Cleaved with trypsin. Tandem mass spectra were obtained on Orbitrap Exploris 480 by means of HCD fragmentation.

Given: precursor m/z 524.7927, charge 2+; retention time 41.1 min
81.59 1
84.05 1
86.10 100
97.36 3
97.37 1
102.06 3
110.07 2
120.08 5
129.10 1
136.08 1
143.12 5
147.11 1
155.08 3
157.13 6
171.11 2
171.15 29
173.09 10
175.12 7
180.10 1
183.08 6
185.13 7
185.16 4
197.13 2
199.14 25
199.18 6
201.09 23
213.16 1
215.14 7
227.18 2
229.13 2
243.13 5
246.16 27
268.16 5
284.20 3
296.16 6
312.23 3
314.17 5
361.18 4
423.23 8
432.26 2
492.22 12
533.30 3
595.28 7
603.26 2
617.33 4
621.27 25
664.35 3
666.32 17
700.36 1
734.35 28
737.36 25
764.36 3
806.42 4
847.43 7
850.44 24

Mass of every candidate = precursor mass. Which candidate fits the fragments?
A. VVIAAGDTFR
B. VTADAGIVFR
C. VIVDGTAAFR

Option A, VVIAAGDTFR.

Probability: 99%
What each peak is: 175.12: y(1)+, 423.23: y(3)+, 595.28: y(5)+, 666.32: y(6)+, 737.36: y(7)+, 850.44: y(8)+, 199.14: b(2)+, 312.23: b(3)+, 171.15: a(2)+, 157.13: IA-CO internal, 185.13: IA internal, 185.16: VI-CO internal, 213.16: VI internal, 284.20: VIA internal, 86.10: immonium L/I, 120.08: immonium F
Another precursor seems to contribute: EAILEMDAR, 2+, precursor 524.26. Ions: 201.09: b(2)+, 246.16: y(2)+, 314.17: b(3)+, 361.18: y(3)+, 492.22: y(4)+, 621.27: y(5)+, 734.35: y(6)+, 847.43: y(7)+